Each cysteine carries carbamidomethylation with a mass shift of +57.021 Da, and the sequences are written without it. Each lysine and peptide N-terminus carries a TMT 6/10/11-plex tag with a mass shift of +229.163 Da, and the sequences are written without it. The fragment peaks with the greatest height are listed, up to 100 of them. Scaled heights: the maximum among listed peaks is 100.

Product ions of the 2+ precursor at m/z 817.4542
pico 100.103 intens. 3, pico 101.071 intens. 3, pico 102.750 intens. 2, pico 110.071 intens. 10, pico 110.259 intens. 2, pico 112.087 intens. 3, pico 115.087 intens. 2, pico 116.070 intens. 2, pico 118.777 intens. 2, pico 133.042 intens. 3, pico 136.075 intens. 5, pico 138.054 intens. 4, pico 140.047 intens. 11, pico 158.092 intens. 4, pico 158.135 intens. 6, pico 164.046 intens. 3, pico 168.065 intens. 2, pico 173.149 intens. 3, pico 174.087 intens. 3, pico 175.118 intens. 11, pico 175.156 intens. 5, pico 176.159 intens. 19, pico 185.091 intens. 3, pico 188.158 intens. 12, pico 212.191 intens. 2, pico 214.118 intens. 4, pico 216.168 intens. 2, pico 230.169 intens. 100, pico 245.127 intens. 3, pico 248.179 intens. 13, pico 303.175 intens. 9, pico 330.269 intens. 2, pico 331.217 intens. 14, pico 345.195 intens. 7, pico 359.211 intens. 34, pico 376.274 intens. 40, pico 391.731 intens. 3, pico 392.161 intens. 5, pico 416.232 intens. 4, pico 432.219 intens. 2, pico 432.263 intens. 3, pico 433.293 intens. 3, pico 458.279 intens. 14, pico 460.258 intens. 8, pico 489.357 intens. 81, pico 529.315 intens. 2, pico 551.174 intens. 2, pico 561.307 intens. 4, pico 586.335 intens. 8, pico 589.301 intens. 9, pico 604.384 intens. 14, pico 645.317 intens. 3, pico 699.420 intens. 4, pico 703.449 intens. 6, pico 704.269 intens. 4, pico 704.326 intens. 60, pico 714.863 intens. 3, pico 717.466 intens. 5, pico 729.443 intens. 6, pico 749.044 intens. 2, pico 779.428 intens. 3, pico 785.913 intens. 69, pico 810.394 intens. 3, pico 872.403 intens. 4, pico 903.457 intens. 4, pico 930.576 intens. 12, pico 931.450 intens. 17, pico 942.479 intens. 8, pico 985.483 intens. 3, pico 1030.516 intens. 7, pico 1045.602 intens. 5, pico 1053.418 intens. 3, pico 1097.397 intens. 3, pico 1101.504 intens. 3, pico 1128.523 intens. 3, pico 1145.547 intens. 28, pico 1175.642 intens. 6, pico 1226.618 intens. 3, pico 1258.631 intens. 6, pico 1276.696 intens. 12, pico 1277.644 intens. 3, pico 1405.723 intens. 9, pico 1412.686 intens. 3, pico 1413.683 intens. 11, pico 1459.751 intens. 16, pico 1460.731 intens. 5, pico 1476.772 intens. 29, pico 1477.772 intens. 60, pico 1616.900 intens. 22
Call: ETEDINVDLK (confidence 99%)
Formula: C65[13C]8H122N14[15N]2O25; Explained intensity: 47%; Bond coverage: 8 of 9; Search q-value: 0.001
Fragment annotation: 376.274 -> y1, 489.357 -> y2, 604.384 -> y3, 703.449 -> y4, 930.576 -> y6, 1045.602 -> y7, 359.211 -> b1, 460.258 -> b2, 589.301 -> b3, 704.326 -> b4, 931.450 -> b6, 1030.516 -> b7, 1145.547 -> b8, 1258.631 -> b9, 1128.523 -> b8-NH3, 331.217 -> a1, 432.263 -> a2, 561.307 -> a3, 903.457 -> a6, 230.169 -> cleaved tag

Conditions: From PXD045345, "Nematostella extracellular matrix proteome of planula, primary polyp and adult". The sample under study is from Nematostella vectensis. Mesoglea decellularized with N-lauryl-sarcosinate and water washes; proteins solubilized in 1 M DTT at 90 °C, TCA precipitated, SP3 trypsin digestion, TMT10plex labelling pooled as TMT9plex, offline high pH RP fractionation, LC-MS/MS on Q Exactive. The sample: material: decellularized mesoglea (extracellular matrix). Protein digestion was performed with trypsin. MS used: Q Exactive.